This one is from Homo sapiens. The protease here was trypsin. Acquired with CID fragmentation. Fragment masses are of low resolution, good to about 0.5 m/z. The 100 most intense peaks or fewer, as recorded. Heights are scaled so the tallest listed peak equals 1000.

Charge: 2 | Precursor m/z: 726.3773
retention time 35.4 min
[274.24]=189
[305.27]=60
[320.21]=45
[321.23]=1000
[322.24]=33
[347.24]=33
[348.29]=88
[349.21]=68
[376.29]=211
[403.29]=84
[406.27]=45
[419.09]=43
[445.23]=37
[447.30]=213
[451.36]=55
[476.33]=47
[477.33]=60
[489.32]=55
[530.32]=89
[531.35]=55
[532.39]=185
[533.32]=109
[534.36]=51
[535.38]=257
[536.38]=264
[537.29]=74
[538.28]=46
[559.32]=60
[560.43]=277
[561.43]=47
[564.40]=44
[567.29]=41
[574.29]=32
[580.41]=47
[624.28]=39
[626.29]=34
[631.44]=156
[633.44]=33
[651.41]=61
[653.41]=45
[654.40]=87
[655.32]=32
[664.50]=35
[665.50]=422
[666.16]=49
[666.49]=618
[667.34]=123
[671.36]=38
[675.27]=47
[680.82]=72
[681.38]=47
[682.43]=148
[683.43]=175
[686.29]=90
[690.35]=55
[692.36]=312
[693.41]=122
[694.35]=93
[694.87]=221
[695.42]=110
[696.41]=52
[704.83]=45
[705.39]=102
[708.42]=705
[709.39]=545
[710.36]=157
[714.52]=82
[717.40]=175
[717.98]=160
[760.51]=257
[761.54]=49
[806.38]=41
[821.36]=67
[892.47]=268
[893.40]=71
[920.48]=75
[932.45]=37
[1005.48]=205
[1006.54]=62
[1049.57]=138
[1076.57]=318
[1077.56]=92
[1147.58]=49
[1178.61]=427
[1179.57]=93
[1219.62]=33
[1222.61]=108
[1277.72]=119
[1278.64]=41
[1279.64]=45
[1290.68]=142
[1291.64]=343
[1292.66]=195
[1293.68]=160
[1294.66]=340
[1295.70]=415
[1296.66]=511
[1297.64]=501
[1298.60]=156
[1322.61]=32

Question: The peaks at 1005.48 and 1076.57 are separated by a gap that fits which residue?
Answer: The peaks are 71.09 apart, matching alanine (A) with residue mass 71.04.

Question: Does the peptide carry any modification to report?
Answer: Modified: yes (a TMTpro tag on the N-terminus and carbamidomethylation on C6).

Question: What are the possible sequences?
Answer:
  [+304.2071]-AAIAEC[+57.0215]EEVR (99%)

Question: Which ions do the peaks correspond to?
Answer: 274.24 y2+, 403.29 y3+, 692.36 y5+, 821.36 y6+, 892.47 y7+, 1005.48 y8+, 1076.57 y9+, 376.29 b1+, 447.30 b2+, 560.43 b3+, 631.44 b4+, 760.51 b5+, 920.48 b6+, 1049.57 b7+, 1178.61 b8+, 1277.72 b9+, 675.27 y5-NH3+, 348.29 a1+, 532.39 a3+ or y4+, 717.40 parent-H2O++, 561.43 b3+ iso1, 693.41 y5+ iso1, 761.54 b5+ iso1, 893.40 y7+ iso1, 1006.54 y8+ iso1, 1077.56 y9+ iso1, 1179.57 b8+ iso1, 1278.64 b9+ iso1

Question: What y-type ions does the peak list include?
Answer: y2, y3, y5, y6, y7, y8 and y9.

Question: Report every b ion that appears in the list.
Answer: b1, b2, b3, b4, b5, b6, b7, b8 and b9.